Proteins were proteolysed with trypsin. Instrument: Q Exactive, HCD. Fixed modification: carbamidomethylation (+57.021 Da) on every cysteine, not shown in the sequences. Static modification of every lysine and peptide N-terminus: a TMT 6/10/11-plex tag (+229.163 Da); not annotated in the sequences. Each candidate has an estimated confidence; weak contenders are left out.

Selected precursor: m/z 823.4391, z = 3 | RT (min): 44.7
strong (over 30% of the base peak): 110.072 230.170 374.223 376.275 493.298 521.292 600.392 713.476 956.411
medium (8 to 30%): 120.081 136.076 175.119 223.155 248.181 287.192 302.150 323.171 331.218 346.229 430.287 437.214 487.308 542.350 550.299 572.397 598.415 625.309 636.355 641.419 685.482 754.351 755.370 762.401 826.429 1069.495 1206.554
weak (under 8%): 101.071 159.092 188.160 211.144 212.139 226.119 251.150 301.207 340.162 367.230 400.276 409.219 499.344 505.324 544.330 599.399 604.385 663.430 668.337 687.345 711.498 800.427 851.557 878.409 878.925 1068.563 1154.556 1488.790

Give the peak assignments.
101.071 Imm-Q
110.072 Imm-H
136.076 Imm-Y
159.092 Imm-W
175.119 y(1)
211.144 internal-LP
223.155 internal-IH-CO
226.119 internal-PQ
230.170 cleaved tag
251.150 internal-IH
323.171 internal-PPQ
331.218 b(1)
340.162 internal-PQN
430.287 b(2)
437.214 internal-PPQN
487.308 b(3)
550.299 internal-PPQNI
572.397 a(4)
600.392 b(4)
625.309 y(4)
685.482 a(5)
713.476 b(5)
754.351 y(5)
956.411 y(7)
1069.495 y(8)
1206.554 y(9)

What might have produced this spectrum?
TVGLLPPQNIHISDEWYTR, 0.90

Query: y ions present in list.
y1, y4, y5, y7, y8 and y9.

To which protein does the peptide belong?
Collagen alpha-1(XII) chain (COL12A1, Q99715), residues 2113 to 2131.

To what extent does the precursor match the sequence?
A theoretical m/z of 823.4427 puts the error at -4.4 ppm.